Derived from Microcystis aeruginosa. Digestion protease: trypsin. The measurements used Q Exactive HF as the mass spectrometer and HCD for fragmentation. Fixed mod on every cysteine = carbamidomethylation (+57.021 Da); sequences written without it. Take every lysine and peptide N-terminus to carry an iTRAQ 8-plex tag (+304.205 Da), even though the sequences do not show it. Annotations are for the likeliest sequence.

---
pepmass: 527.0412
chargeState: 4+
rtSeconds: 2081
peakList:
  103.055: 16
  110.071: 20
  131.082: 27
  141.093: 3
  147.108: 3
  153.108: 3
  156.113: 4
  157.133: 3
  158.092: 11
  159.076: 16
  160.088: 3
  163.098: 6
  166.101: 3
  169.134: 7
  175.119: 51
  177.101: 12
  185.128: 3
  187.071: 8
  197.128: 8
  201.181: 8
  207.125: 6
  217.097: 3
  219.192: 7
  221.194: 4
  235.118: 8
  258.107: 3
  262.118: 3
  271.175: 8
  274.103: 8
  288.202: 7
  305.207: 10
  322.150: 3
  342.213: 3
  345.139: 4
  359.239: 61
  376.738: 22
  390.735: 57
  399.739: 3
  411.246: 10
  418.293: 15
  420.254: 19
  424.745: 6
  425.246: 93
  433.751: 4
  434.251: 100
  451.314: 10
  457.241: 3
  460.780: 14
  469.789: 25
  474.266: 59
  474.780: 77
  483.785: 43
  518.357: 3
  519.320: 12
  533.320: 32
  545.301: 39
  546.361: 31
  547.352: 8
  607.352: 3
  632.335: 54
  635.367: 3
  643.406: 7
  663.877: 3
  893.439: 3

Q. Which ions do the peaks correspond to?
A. 434.251: b6 2+, 425.246: b6-H2O 2+, 474.780: b7-H2O 2+, 359.239: y3, 474.266: y4, 390.735: b5 2+, 632.335: y6, 175.119: y1, 483.785: b7 2+, 545.301: y5, 533.320: b8 2+, 546.361: b3, 131.082: int(SA-CO), 110.071: H immonium, 159.076: int(SA), 418.293: b1, 158.092: y1-NH3, 271.175: y2-NH3, 235.118: int(PH), 274.103: int(SAD), 187.071: int(AD), 643.406: b4, 288.202: y2, 207.125: int(PH-CO), 345.139: int(SADA), 322.150: int(PHS), 518.357: a3, 635.367: b10 2+, 342.213: y3-NH3, 185.128: int(AL), 157.133: int(AL-CO), 457.241: y4-NH3, 663.877: b11 2+, 893.439: y9, 262.118: int(FGG), 258.107: int(ADA)

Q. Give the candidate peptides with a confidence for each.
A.
1. IGAPHSVVFGGFSADALR (prob. 99%)

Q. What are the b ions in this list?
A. b1, b3, b4, b5, b6, b7, b8, b10 and b11.

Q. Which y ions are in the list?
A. y1, y2, y3, y4, y5, y6 and y9.

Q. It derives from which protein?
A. Acetyl-coenzyme A synthetase (acsA, B0JJ36), residues 162 to 179.

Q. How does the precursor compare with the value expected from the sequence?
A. The expected m/z is 527.0416, making the error -0.7 ppm.